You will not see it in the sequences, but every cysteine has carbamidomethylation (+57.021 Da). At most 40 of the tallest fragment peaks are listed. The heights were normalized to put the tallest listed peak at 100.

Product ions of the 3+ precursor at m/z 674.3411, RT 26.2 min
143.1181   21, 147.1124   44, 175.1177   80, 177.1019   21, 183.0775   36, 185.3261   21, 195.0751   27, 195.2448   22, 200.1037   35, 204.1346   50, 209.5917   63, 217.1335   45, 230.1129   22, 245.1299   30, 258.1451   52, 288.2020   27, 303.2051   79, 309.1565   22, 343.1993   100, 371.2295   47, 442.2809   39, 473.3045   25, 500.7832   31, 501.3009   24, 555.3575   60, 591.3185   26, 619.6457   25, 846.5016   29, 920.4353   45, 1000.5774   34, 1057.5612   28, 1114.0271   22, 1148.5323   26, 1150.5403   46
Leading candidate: FPTQQTTCGPGPGHLVPAR
Certainty: fairly high, 90%
Alternative assignments: n/a
Modified residues: only the fixed ones | Elemental formula: C88H137N27O26S | Explained intensity: 28% | Backbone bonds with an ion: 6 of 18 | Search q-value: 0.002 | Protein: Ciliary microtubule associated protein 1B (CIMAP1B, A8MYP8) | Protein positions: 57-75 | Taxon: Homo sapiens | Observed mass: 2020.001 Da
Labelled peaks:
175.1177 → y1
555.3575 → y5
217.1335 → a2
442.2809 → y4
1000.5774 → y10
500.7832 → y10^2+
245.1299 → b2
846.5016 → y8
309.1565 → int(GPGP)

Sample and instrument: Derived from Homo sapiens. The study compares the proteome of whole ejaculate with the proteomes of seminal plasma and spermatozoa separated from the same ejaculate. The aim is to judge whether ejaculate can serve as a simple specimen for protein markers of male fertility. Semen came from three healthy normozoospermic fertile donors; each fraction was measured by label-free shotgun proteomics with technical replicate injections. Sample conditions: material: spermatozoa; clinical group: healthy normozoospermic fertile. Peptides were produced with trypsin as the protease. Instrument used: Q Exactive HF.